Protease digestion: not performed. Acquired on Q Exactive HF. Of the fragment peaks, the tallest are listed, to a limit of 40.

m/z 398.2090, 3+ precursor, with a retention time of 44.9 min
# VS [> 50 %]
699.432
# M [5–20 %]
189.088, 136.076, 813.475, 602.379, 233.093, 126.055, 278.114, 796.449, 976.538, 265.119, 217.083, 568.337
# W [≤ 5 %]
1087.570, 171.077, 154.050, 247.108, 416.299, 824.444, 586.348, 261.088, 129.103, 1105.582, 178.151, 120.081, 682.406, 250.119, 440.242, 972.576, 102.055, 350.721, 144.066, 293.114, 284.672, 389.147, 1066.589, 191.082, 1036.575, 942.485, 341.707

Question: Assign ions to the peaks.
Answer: 416.299 -> y3 +RKL, 602.379 -> y4 +W, 699.432 -> y5 +P, 813.475 -> y6 +N, 976.538 -> y7 +Y, 1105.582 -> y8 +E, 217.083 -> b2 +SE, 682.406 -> y5-NH3, 341.707 -> y5-NH3 2+, 796.449 -> y6-NH3, 1087.570 -> y8-H2O, 189.088 -> a2, 250.119 -> int. YN-CO, 265.119 -> int. EY-CO, 278.114 -> int. YN, 293.114 -> int. EY, 440.242 -> int. PWR, 568.337 -> int. PWRK, 102.055 -> imm(E), 136.076 -> imm(Y)

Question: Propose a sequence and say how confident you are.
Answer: SEYNPWRKL, probability 0.99

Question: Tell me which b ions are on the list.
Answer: b2.

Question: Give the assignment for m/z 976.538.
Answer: Ion: y7. m/z: 976.538. Corresponds to the last 7 residues (YNPWRKL), charge 1+.

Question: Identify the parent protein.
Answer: E3 ubiquitin-protein ligase UBR3 (UBR3, Q6ZT12), residues 1502 to 1510.